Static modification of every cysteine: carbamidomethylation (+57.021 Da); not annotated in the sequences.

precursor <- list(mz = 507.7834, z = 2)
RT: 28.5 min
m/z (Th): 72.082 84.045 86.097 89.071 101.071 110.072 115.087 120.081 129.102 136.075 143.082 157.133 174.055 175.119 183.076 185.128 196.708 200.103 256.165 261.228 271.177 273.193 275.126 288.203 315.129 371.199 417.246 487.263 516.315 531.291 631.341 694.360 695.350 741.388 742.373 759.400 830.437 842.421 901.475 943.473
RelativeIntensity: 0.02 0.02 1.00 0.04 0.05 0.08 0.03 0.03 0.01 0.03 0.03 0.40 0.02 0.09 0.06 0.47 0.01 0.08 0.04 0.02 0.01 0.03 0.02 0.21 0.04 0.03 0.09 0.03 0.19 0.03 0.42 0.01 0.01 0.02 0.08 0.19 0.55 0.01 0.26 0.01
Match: IAAQDVELR
Conf.: secure
Could also be: nothing close
Modified residues: none; Matched intensity: 90%; Cleavages seen: 8 of 8; Precursor neutral mass: 1013.552 Da
Matched peaks: 72.08 -> immonium V | 84.05 -> immonium E-H2O | 86.10 -> immonium L/I | 101.07 -> immonium Q | 115.09 -> int. AA-CO | 143.08 -> int. AA | 157.13 -> a2+ | 175.12 -> y1+ | 185.13 -> b2+ | 200.10 -> int. AQ | 256.17 -> b3+ | 271.18 -> y2-NH3+ | 288.20 -> y2+ | 315.13 -> int. AQD | 371.20 -> y6-H2O++ | 417.25 -> y3+ | 516.32 -> y4+ | 631.34 -> y5+ | 741.39 -> y6-H2O+ | 742.37 -> y6-NH3+ | 759.40 -> y6+ | 830.44 -> y7+ | 901.48 -> y8+

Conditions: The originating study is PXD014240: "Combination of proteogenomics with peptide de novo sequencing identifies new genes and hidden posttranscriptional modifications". The sample was taken from Sordaria macrospora. Conditions of this sample: strain: R19027 (wild type); genotype: wild type; genome: PRJNA391581; material: mycelium; time: 7 days; medium: BMM liquid medium; method: trypsin digestion, pH 8. The enzyme used for digestion was trypsin.